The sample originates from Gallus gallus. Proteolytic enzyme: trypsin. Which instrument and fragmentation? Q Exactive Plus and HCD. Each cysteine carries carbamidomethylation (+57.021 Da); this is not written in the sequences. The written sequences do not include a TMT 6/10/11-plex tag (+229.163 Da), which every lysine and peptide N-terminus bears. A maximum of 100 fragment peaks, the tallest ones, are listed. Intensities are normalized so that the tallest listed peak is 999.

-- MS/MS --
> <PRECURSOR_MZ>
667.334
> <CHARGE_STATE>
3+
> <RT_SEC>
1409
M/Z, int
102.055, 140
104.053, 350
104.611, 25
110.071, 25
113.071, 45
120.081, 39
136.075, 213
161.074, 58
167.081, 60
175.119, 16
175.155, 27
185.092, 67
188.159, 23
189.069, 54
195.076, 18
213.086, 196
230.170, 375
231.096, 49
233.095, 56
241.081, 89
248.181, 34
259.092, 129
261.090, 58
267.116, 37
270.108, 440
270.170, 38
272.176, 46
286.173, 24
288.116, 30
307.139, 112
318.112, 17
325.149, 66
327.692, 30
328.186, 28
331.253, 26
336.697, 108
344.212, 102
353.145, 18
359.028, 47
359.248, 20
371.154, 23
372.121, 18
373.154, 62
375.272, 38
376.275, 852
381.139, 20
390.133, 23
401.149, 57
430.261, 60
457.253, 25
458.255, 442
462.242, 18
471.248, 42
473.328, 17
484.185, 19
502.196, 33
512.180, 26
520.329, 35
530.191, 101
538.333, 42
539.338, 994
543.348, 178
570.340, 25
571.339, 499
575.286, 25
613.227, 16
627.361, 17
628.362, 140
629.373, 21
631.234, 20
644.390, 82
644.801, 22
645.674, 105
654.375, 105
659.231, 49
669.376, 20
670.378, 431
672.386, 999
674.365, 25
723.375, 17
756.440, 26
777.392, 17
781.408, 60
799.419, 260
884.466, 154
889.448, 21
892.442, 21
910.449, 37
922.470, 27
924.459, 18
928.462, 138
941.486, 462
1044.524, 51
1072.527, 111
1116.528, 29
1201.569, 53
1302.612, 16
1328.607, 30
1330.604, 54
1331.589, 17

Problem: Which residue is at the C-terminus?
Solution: It is lysine (K).

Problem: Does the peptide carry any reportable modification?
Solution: No, there is none to report.

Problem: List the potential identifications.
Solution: NNITPDGMEEMYK
How sure: 99%
Lower-ranked matches: none

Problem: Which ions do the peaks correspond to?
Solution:
376.275,y1 +K
539.338,y2 +Y
270.170,y2(2+)
670.378,y3 +M
799.419,y4 +E
928.462,y5 +E
1116.528,y7 +GM
1328.607,y9 +PD
344.212,b1 +N
458.255,b2 +N
571.339,b3 +I
672.386,b4 +T
884.466,b6 +PD
941.486,b7 +G
1072.527,b8 +M
1201.569,b9 +E
1330.604,b10 +E
359.248,y1-NH3
781.408,y4-H2O
910.449,y5-H2O
654.375,b4-H2O
924.459,b7-NH3
430.261,a2
543.348,a3
644.390,a4
1302.612,a10
161.074,internal GM-CO
185.092,internal PD-CO
189.069,internal GM
213.086,internal PD
231.096,internal EE-CO
233.095,internal ME-CO
241.081,internal EE-H2O
259.092,internal EE
261.090,internal ME
270.108,internal PDG
318.112,internal GME
371.154,internal TPDG
372.121,internal MEE-H2O
390.133,internal MEE
401.149,internal PDGM
530.191,internal PDGME
659.231,internal PDGMEE
102.055,imm. E
104.053,imm. M
136.075,imm. Y
230.170,cleaved tag